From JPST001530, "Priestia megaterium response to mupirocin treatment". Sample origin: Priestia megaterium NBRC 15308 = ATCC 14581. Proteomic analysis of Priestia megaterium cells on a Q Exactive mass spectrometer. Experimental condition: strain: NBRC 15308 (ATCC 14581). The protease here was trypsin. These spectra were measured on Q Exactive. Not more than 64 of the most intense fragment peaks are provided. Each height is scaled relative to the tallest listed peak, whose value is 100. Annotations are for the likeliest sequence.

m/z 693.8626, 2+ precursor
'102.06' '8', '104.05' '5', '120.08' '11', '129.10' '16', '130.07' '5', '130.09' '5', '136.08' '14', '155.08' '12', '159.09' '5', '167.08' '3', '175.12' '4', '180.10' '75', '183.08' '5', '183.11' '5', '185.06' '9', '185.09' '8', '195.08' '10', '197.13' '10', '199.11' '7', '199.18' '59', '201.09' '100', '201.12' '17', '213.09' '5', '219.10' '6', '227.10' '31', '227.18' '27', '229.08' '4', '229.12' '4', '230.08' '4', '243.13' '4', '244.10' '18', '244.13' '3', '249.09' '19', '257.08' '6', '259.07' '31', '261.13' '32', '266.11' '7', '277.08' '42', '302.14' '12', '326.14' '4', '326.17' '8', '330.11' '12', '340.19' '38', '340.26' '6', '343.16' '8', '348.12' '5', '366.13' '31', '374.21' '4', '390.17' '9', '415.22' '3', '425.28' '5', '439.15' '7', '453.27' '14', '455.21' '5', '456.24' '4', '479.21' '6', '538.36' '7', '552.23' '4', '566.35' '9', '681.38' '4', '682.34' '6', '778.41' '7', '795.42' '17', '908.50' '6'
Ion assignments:
mz,ion
219.10,y2 +EA
366.13,y3 +M[Oxidation]
479.21,y4 +L
227.18,b2 +LL
456.24,b4 +ND
682.34,b6 +PE
795.42,b7 +L
908.50,b8 +L
201.09,y2-18
302.14,y3-64
348.12,y3-18
415.22,y4-64
778.41,b7-17
199.18,a2
340.19,int. PEL
340.26,int. LLL
343.16,int. LND
374.21,int. LLM[Oxidation]
390.17,int. LM[Oxidation]E
453.27,int. PELL
455.21,int. DPEL
566.35,int. PELLL
102.06,E immonium
104.05,M immonium
Candidate: LLNDPELLLM[Oxidation]EA (prob. 99%)
Mods: oxidation on M10
Elemental formula: C61H103N13O21S
Intensity explained: 45%
Backbone bonds with an ion: 7 of 11
Protein's organism: Priestia megaterium